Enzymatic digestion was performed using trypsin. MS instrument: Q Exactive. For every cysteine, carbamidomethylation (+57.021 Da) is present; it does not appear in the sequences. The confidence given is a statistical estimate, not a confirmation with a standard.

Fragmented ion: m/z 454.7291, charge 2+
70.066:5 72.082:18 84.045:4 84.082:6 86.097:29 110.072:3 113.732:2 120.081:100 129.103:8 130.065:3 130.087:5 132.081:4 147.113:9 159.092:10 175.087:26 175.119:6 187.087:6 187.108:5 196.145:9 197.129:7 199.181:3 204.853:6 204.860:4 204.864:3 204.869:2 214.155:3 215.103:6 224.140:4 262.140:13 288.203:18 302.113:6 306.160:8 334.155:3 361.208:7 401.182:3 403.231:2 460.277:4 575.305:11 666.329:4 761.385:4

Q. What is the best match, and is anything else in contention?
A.
* FWDVVDK - 99%

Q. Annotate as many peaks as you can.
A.
m/z 147.11: y1
m/z 262.14: y2
m/z 361.21: y3
m/z 460.28: y4
m/z 575.31: y5
m/z 761.39: y6
m/z 334.16: b2
m/z 129.10: y1-H2O
m/z 130.09: y1-NH3
m/z 306.16: a2
m/z 187.11: int DV-CO
m/z 215.10: int DV
m/z 302.11: int WD
m/z 401.18: int WDV
m/z 72.08: Imm-V
m/z 84.08: Imm-K-NH3
m/z 120.08: Imm-F
m/z 159.09: Imm-W